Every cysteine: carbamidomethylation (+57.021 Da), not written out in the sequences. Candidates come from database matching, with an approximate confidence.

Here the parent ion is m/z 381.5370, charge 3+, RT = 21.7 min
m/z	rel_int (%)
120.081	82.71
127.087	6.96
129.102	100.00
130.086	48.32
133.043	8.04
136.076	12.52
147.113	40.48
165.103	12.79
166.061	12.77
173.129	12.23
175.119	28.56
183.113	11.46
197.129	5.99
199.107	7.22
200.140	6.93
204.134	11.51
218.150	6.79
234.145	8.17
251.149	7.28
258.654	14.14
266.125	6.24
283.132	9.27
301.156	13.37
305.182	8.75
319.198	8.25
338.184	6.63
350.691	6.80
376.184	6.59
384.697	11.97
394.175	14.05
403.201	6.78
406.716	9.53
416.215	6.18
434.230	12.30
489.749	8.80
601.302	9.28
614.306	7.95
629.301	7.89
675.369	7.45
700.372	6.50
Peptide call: KAMHNLETAK (high)
Calculated mass: 1141.5914 Da; Error: -1.9 ppm; Bond coverage: 6 of 9; Stretches of unproven order: K1-A2, N5-E7
Peak annotations: y1-H2O = 129.102, y1-NH3 = 130.086, y1 = 147.113, b2-NH3 = 183.113, y7++ = 406.716, b5-NH3++ = 283.132, b9-H2O++ = 489.749, y3 = 319.198, y6 = 675.369, b2 = 200.140, y2 = 218.150

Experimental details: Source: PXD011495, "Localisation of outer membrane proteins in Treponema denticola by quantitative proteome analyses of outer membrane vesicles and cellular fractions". The sample was sourced from Treponema denticola ATCC 35405. Conditions of this sample: strain: ATCC 35405. Enzyme: trypsin. Spectra from Q Exactive, fragmentation method HCD.